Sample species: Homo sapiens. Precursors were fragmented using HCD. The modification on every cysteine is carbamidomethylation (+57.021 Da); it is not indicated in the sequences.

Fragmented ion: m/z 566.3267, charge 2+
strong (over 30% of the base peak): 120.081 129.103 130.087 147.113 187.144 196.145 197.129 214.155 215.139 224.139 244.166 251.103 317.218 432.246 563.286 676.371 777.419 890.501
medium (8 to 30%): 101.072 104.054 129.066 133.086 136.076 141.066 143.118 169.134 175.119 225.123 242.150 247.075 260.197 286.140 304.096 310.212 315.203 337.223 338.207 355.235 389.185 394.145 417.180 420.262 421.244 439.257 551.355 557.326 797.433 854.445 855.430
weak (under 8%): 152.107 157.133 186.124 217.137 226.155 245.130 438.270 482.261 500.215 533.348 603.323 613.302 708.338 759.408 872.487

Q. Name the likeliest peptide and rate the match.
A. QLLTLMDGLK
Estimated confidence: confident

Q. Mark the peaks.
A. y1+ at 147.113, y2+ at 260.197, y3+ at 317.218, y4+ at 432.246, y5+ at 563.286, y6+ at 676.371, y7+ at 777.419, y8+ at 890.501, b2+ at 242.150, b3+ at 355.235, y1-H2O+ at 129.103, y1-NH3+ at 130.087, y7-H2O+ at 759.408, y8-H2O+ at 872.487, b2-H2O+ at 224.139, b2-NH3+ at 225.123, b3-H2O+ at 337.223, b3-NH3+ at 338.207, b4-H2O+ at 438.270, b4-NH3+ at 439.257, b5-H2O+ at 551.355, b8-H2O+ at 854.445, b8-NH3+ at 855.430, a1+ at 101.072, a2+ at 214.155, prec-H2O++ at 557.326, internal-LT-CO at 187.144, internal-LT-H2O at 197.129, internal-LT at 215.139, internal-LM-CO at 217.137, internal-LM at 245.130, internal-MD at 247.075, internal-DGL at 286.140, internal-MDG at 304.096, internal-LMDG at 417.180, imm M at 104.054

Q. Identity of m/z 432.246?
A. The signal at m/z 432.246 corresponds to y4+, namely the last 4 residues (DGLK), charge 1+.

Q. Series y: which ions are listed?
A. y1, y2, y3, y4, y5, y6, y7 and y8.